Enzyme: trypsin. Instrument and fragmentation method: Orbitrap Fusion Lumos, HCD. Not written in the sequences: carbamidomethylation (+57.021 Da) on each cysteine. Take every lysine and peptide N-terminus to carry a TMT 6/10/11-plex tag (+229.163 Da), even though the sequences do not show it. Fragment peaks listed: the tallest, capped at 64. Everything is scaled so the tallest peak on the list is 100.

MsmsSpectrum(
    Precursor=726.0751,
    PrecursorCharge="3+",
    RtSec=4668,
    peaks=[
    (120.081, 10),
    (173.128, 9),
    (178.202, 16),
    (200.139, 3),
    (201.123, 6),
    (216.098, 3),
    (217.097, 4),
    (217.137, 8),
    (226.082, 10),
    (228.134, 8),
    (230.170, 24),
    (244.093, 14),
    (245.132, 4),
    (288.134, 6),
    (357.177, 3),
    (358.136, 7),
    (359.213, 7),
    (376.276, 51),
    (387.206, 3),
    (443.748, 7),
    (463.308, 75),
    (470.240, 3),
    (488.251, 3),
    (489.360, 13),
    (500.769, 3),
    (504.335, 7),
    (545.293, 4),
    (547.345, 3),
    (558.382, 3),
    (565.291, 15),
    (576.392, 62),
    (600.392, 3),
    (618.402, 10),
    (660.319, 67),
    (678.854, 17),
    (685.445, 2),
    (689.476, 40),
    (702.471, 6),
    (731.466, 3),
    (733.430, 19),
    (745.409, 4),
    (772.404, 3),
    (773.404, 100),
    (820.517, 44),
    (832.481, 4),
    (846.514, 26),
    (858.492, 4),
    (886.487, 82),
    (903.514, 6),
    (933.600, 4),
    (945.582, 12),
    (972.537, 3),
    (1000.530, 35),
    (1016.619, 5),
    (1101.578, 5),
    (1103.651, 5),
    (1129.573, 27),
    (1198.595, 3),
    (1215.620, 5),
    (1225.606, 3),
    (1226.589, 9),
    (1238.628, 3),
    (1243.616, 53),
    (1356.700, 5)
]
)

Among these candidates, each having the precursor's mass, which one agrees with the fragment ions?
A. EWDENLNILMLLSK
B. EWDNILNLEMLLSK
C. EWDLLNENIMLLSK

The answer is EWDLLNENIMLLSK, option C. b and y ions that find a matching peak: 11 for A, 10 for B and 15 for C.

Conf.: firm
Peak assignments: 173.128 int. LS-28, 200.139 int. LN-28, 201.123 int. LS, 216.098 int. NE-28, 217.137 int. IM-28, 226.082 int. NE-18, 228.134 int. LN, 230.170 cleaved tag, 244.093 int. NE, 245.132 int. IM, 357.177 int. LNE, 358.136 int. NEN, 359.213 b1, 376.276 y1, 463.308 y2, 545.293 b2, 558.382 y3-18, 576.392 y3, 660.319 b3, 689.476 y4, 745.409 a4, 773.404 b4, 820.517 y5, 858.492 a5, 886.487 b5, 933.600 y6, 972.537 a6, 1000.530 b6, 1101.578 a7, 1129.573 b7, 1215.620 a8, 1225.606 b8-18, 1226.589 b8-17, 1243.616 b8, 1356.700 b9